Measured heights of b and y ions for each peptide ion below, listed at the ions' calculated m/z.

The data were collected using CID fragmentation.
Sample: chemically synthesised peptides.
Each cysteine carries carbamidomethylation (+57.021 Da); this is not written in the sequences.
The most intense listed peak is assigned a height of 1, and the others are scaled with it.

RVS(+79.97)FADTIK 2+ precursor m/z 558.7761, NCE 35
[238.639,0.02] y4++,
[256.177,0.22] b2,
[260.197,0.10] y2,
[274.158,0.02] y5++,
[361.245,1.00] y3,
[423.175,0.03] b3,
[429.181,0.06] b7++,
[476.271,0.14] y4,
[480.726,0.04] y8++,
[485.723,0.03] b8++,
[547.309,0.11] y5,
[570.244,0.02] b4,
[641.281,0.09] b5,
[694.377,0.47] y6,
[756.308,0.55] b6,
[857.355,0.09] b7,
[861.375,0.18] y7,
[960.444,0.02] y8,
[970.439,0.12] b8

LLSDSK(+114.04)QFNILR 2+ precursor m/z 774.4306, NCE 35
[227.175,0.03] b2,
[288.203,0.15] y2,
[314.207,0.02] b3,
[401.287,0.12] y3,
[429.234,0.05] b4,
[515.330,0.32] y4,
[516.266,0.10] b5,
[516.801,0.03] y7++,
[560.317,0.19] y8++,
[617.831,0.12] y9++,
[661.347,1.00] y10++,
[662.398,0.34] y5,
[687.375,0.01] b11++,
[717.889,0.29] y11++,
[758.404,0.11] b6,
[790.457,0.33] y6,
[886.463,0.13] b7,
[1032.595,0.13] y7,
[1033.531,0.19] b8,
[1119.627,0.19] y8,
[1147.574,0.10] b9,
[1234.654,0.08] y9,
[1260.658,0.15] b10,
[1321.686,0.15] y10,
[1373.742,0.14] b11

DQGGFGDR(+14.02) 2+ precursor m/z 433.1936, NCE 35
[189.135,0.29] y1,
[244.093,0.34] b2,
[254.629,0.02] y4++,
[283.140,0.05] y5++,
[301.114,0.10] b3,
[304.162,0.13] y2,
[311.651,0.01] y6++,
[358.136,0.06] b4,
[361.183,0.35] y3,
[375.680,0.13] y7++,
[505.204,0.06] b5,
[508.251,0.20] y4,
[562.226,0.03] b6,
[565.273,0.22] y5,
[622.294,1.00] y6,
[677.253,0.06] b7

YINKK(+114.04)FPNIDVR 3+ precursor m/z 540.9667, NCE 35
[175.119,0.03] y1,
[274.187,0.64] y2,
[277.155,0.15] b2,
[357.201,0.34] y6++,
[381.219,0.01] b5++,
[389.214,0.08] y3,
[391.198,0.03] b3,
[430.735,0.04] y7++,
[454.753,0.23] b6++,
[502.298,0.11] y4,
[503.279,0.34] b7++,
[519.293,0.03] b4,
[551.804,0.03] y8++,
[560.301,0.05] b8++,
[616.341,0.19] y5,
[616.843,0.15] b9++,
[672.873,1.00] y10++,
[674.356,0.59] b10++,
[713.394,0.66] y6,
[723.891,0.01] b11++,
[729.415,0.11] y11++,
[761.430,0.03] b5,
[860.462,0.03] y7,
[908.499,0.20] b6,
[1102.600,0.01] y8

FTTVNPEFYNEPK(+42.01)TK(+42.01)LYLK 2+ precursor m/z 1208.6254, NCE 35
[423.260,0.08] y3,
[449.239,0.02] b4,
[536.344,0.09] y4,
[563.282,0.07] b5,
[706.450,0.09] y5,
[789.378,0.03] b7,
[805.380,0.01] b13++,
[807.497,0.11] y6,
[814.440,0.01] y12++,
[855.904,0.01] b14++,
[878.961,0.02] y13++,
[927.488,0.51] y14++,
[936.446,0.06] b8,
[977.603,0.03] y7,
[984.509,0.31] y15++,
[997.499,0.02] b16++,
[1034.043,0.03] y16++,
[1074.656,1.00] y8,
[1079.031,0.02] b17++,
[1084.567,0.05] y17++,
[1099.510,0.06] b9,
[1135.091,0.01] y18++,
[1135.573,0.02] b18++,
[1317.741,0.51] y10,
[1342.595,0.16] b11,
[1480.805,0.57] y11,
[1609.753,0.03] b13,
[1627.873,0.23] y12,
[1710.801,0.03] b14,
[1756.916,0.03] y13,
[1853.968,0.62] y14,
[1880.906,0.03] b15,
[1968.011,0.15] y15,
[1993.991,0.03] b16

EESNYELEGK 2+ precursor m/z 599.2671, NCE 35
[204.134,0.28] y2,
[259.092,0.06] b2,
[333.177,0.39] y3,
[426.709,0.02] y7++,
[446.261,0.71] y4,
[460.167,0.01] b4,
[470.225,0.26] y8++,
[534.746,0.02] y9++,
[575.304,1.00] y5,
[623.231,0.02] b5,
[738.367,0.62] y6,
[752.273,0.02] b6,
[852.410,0.14] y7,
[865.357,0.02] b7,
[939.442,0.33] y8,
[994.400,0.04] b8,
[1051.422,0.02] b9

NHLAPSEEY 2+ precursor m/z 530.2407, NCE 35
[182.081,0.32] y1,
[252.109,0.03] b2,
[311.124,0.13] y2,
[365.193,0.06] b3,
[375.182,0.04] b7++,
[436.230,0.81] b4,
[440.166,0.49] y3,
[620.315,0.06] b6,
[624.251,0.69] y5,
[695.288,0.03] y6,
[749.358,0.41] b7,
[878.400,1.00] b8

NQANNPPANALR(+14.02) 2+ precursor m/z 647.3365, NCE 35
[189.135,0.03] y1,
[243.109,0.09] b2,
[302.219,0.04] y2,
[314.146,0.08] b3,
[328.198,0.12] y6++,
[373.256,0.05] y3,
[376.724,0.03] y7++,
[428.189,0.08] b4,
[433.746,0.04] y8++,
[487.299,0.06] y4,
[490.767,0.05] y9++,
[526.286,0.04] y10++,
[542.232,0.40] b5,
[558.336,0.05] y5,
[590.315,0.09] y11++,
[639.284,0.70] b6,
[655.389,0.10] y6,
[736.337,0.02] b7,
[752.441,1.00] y7,
[807.374,0.02] b8,
[866.484,0.25] y8,
[921.417,0.02] b9,
[980.527,0.17] y9,
[992.454,0.01] b10,
[1051.564,0.18] y10,
[1105.538,0.03] b11

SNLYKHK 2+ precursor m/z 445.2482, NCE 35
[147.113,0.12] y1,
[202.082,1.00] b2,
[284.172,0.50] y2,
[315.166,0.50] b3,
[401.732,0.25] y6++,
[412.267,0.25] y3,
[478.230,0.38] b4,
[575.330,1.00] y4,
[606.325,0.12] b5,
[688.414,0.62] y5,
[743.383,0.12] b6

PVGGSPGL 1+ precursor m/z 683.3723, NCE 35
[197.128,0.02] b2,
[254.150,0.03] b3,
[286.176,0.44] y3,
[311.171,0.04] b4,
[373.208,0.10] y4,
[398.203,1.00] b5,
[487.251,0.15] y6,
[495.256,0.10] b6,
[552.278,0.13] b7,
[586.320,0.05] y7

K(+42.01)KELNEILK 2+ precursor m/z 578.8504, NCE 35
[260.197,0.15] y2,
[299.208,0.36] b2,
[373.281,0.09] y3,
[392.714,0.04] b6++,
[428.250,0.13] b3,
[429.750,0.02] y7++,
[449.256,0.05] b7++,
[493.798,0.06] y8++,
[502.324,0.07] y4,
[505.798,0.02] b8++,
[541.334,0.08] b4,
[616.366,0.14] y5,
[655.377,0.03] b5,
[729.451,0.22] y6,
[784.420,0.15] b6,
[858.493,1.00] y7,
[897.504,0.33] b7,
[986.588,0.09] y8,
[1010.588,0.34] b8

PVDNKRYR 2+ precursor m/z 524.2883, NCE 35
[175.119,0.06] y1,
[197.128,0.03] b2,
[312.155,0.07] b3,
[338.182,0.09] y2,
[368.714,1.00] y5++,
[426.198,0.17] b4,
[437.233,0.02] b7++,
[475.762,0.06] y7++,
[494.283,0.18] y3,
[554.293,0.01] b5,
[622.378,0.03] y4,
[710.394,0.04] b6,
[736.421,0.04] y5,
[851.448,0.03] y6,
[873.458,0.06] b7